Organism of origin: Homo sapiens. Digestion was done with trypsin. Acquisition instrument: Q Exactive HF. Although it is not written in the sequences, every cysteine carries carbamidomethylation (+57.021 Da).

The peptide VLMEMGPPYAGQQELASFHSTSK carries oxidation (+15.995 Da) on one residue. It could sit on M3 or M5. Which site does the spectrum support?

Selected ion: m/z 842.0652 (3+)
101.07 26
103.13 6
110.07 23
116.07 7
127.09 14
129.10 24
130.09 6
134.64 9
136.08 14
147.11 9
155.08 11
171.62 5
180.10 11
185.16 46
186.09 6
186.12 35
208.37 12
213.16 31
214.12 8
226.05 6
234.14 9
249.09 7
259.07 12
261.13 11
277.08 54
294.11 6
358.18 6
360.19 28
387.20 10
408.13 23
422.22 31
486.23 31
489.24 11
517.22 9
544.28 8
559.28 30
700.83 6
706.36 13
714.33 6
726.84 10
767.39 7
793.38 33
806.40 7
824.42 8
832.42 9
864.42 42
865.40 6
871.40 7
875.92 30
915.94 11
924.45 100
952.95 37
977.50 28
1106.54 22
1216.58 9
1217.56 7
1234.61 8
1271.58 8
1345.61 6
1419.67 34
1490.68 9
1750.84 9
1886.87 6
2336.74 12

The peptide is VLM[Oxidation]EMGPPYAGQQELASFHSTSK, with the modification on M3. Judged by b(3)+ at 360.19 and b(4)+ at 489.24, the fit is to M3 and not to M5.

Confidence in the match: 99%
Peak identities: 101.07: imm. Q | 110.07: imm. H | 127.09: GP-CO internal | 129.10: y(1)-H2O+ | 130.09: y(1)-NH3+ | 136.08: imm. Y | 147.11: y(1)+ | 155.08: GP internal | 185.16: a(2)+ | 186.09: GQ internal | 213.16: b(2)+ | 234.14: y(2)+ | 249.09: M[Oxidation]E-CO internal | 259.07: M[Oxidation]E-H2O internal | 261.13: LM[Oxidation] internal | 277.08: M[Oxidation]E internal | 358.18: PPY internal | 360.19: b(3)+ | 408.13: M[Oxidation]EM internal | 422.22: y(4)+ | 486.23: PPYAG internal | 489.24: b(4)+ | 559.28: y(5)+ | 706.36: y(6)+ | 793.38: y(7)+ | 864.42: y(8)+ | 871.40: b(8)+ | 875.92: y(16)++ | 915.94: y(17)-NH3++ | 924.45: y(17)++ | 952.95: y(18)++ | 977.50: y(9)+ | 1106.54: y(10)+ | 1216.58: y(11)-H2O+ | 1217.56: y(11)-NH3+ | 1234.61: y(11)+ | 1419.67: y(13)+ | 1750.84: y(16)+